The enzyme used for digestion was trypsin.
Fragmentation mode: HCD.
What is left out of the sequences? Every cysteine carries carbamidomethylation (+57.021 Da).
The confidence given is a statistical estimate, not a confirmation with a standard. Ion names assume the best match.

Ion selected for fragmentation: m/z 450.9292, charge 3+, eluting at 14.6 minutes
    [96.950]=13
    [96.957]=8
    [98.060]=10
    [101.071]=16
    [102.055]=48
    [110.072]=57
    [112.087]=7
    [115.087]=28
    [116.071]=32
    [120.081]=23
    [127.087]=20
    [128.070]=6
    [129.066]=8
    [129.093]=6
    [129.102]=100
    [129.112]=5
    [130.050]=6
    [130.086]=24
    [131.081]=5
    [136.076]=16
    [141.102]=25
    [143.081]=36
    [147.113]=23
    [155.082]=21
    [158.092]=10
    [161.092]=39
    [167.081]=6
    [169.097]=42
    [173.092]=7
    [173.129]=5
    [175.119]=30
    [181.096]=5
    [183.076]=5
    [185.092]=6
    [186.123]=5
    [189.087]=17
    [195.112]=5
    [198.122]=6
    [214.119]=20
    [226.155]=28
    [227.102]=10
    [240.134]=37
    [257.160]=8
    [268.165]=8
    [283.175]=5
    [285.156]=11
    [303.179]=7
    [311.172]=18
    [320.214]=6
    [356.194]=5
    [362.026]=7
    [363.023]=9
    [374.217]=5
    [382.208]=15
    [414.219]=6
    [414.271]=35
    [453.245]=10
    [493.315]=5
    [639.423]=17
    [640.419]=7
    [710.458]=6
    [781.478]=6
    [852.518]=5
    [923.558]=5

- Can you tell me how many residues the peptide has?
  15 residues in total.

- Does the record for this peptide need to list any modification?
  No.

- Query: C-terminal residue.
  Lysine, i.e. K.

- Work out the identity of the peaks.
  147.11 y1 +K | 414.27 y4 +PAV | 639.42 y6 +PK | 320.21 y6^2 | 710.46 y7 +A | 781.48 y8 +A | 852.52 y9 +A | 923.56 y10 +A | 189.09 b2 +TS | 129.10 y1-H2O | 130.09 y1-NH3 | 161.09 a2

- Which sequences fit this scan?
  1) TSPAAAAAAPKPAVK (prob. 99%)

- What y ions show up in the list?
  y1, y4, y6, y7, y8, y9 and y10.

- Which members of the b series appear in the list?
  b2.